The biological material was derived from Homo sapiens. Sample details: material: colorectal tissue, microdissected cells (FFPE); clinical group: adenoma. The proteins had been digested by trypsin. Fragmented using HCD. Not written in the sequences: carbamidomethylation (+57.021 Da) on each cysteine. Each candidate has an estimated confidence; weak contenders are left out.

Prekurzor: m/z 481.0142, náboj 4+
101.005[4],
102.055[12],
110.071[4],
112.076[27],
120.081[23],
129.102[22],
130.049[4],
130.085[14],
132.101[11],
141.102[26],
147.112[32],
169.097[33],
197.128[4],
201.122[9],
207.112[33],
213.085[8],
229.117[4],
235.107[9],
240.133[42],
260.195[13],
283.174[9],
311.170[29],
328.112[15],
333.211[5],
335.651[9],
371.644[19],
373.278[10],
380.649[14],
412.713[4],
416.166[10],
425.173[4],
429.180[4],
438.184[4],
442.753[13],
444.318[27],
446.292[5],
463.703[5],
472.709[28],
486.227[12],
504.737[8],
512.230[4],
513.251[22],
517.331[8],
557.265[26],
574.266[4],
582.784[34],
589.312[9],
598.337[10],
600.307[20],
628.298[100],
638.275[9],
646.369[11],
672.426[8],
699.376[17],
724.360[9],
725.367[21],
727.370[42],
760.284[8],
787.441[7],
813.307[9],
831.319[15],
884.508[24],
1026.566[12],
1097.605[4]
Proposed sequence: REEAAAVPAAAPDDLALLK, 0.99
Chemical formula: C84H141N23O28
Monoisotopic mass: 1920.0316 Da
Error: -2.1 ppm
Bonds covered: 13 of 18
Taxon: Homo sapiens
Precursor neutral mass: 1920.028 Da
Order taken from the database: R1-A4, D14-L15
Annotated peaks: 102.055 is Imm-E, 129.102 is y1-H2O, 130.085 is y1-NH3, 147.112 is y1, 235.107 is b4-NH3²⁺, 240.133 is internal PAA, 260.195 is y2, 311.170 is internal PAAA, 328.112 is internal PDD, 373.278 is y3, 412.713 is b8²⁺, 442.753 is y8²⁺, 444.318 is y4, 486.227 is b4, 512.230 is internal PDDLA, 557.265 is b5, 589.312 is y12-NH3²⁺, 600.307 is a6, 628.298 is b6, 672.426 is y6, 699.376 is a7, 727.370 is b7, 787.441 is y7, 884.508 is y8, 1026.566 is y10, 1097.605 is y11